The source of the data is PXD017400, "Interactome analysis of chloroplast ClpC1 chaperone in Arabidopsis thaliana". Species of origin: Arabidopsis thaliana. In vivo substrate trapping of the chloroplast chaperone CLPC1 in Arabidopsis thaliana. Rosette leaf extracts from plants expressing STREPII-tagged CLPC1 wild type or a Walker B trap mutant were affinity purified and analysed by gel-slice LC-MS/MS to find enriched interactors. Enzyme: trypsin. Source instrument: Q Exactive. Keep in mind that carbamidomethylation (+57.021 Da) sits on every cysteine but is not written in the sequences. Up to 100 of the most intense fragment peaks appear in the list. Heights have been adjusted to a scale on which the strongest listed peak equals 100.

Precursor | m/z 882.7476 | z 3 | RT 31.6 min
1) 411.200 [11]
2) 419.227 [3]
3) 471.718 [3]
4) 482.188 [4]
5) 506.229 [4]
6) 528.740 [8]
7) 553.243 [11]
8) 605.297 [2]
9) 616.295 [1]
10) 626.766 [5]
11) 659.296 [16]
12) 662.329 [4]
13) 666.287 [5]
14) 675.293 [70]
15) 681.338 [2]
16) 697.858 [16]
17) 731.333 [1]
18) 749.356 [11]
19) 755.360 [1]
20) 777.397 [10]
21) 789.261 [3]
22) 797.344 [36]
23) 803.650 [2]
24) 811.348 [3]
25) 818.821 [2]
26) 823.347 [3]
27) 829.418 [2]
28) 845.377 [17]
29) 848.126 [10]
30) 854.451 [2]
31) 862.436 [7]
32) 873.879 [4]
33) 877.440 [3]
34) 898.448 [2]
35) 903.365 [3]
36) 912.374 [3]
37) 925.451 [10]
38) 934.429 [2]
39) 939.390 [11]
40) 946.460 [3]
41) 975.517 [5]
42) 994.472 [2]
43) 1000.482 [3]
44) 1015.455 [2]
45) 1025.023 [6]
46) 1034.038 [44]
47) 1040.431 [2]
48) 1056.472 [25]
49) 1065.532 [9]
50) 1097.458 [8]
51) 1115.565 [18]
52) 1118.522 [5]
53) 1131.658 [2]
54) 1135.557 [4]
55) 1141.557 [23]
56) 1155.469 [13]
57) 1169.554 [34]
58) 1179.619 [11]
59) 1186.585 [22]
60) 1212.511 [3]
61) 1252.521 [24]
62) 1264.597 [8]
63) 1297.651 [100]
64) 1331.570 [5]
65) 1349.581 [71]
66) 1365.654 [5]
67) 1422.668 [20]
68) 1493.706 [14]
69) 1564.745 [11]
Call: LGCRGDWPNIKPPGWDPSSDTGPH (0.90)
Mods: only the fixed ones
Calculated mass: 2645.2081 Da
Error: +4.9 ppm
Cleavages seen: 11 of 23
Specificity: one end was not made by the enzyme
Stretches of unproven order: L1-D6, G14-W15, P17-D20, T21-H24
Matched peaks: 411.200 y4, 797.344 y8, 912.374 y9, 1155.469 y11, 1252.521 y12, 626.766 y12++, 1349.581 y13, 675.293 y13++, 994.472 y18++, 659.296 b6, 845.377 b7, 471.718 b8++, 1056.472 b9, 528.740 b9++, 1169.554 b10, 1297.651 b11, 697.858 b12++, 925.451 b16++, 1118.522 b20++, 1331.570 y13-H2O, 666.287 y13-H2O++, 1141.557 a10, 553.243 PPGWD internal